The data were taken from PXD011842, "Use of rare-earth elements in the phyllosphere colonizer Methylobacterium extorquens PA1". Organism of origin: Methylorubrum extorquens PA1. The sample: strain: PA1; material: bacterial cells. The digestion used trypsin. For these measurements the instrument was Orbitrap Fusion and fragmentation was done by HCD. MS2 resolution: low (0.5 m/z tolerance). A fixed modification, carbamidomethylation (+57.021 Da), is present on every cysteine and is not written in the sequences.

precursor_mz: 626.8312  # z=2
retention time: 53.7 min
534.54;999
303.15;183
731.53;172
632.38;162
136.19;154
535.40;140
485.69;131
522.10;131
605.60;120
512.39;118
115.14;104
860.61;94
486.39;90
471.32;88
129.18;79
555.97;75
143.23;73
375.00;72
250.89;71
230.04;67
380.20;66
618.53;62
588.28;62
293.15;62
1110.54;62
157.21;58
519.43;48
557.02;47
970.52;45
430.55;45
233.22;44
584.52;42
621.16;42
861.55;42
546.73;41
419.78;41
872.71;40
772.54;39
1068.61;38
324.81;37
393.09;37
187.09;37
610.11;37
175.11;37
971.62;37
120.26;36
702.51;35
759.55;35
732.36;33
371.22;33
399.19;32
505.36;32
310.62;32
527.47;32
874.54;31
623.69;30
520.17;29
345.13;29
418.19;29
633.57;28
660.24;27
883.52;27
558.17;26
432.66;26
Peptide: [Carbamyl]-VSYEVLTDKR
Posterior probability: 0.85
PTMs: carbamylation on the N-terminus; Chemical formula: C54H89N15O19; Theoretical neutral mass: 1251.6459 Da; Intensity explained: 33%; Bond coverage: 9 of 9; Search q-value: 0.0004; Protein match: Cold-shock protein (cspA, A0A1S1P6F4); Protein positions: 48-57; Species: Methylorubrum extorquens; Order not fixed by the main ion series: none
Peak identities: a1+ (115.14), imm Y (136.19), b1+ (143.23), y1+ (175.11), b2+ (230.04), y2+ (303.15), b3+ (393.09), y3+ (418.19), y8++ (512.39), y4+ (519.43), b4+ (522.10), b5+ (621.16), y5+ (632.38), y5+ isotope (633.57), y6+ (731.53), y6+ isotope (732.36), y7+ (860.61), y7+ isotope (861.55), y9+ (1110.54)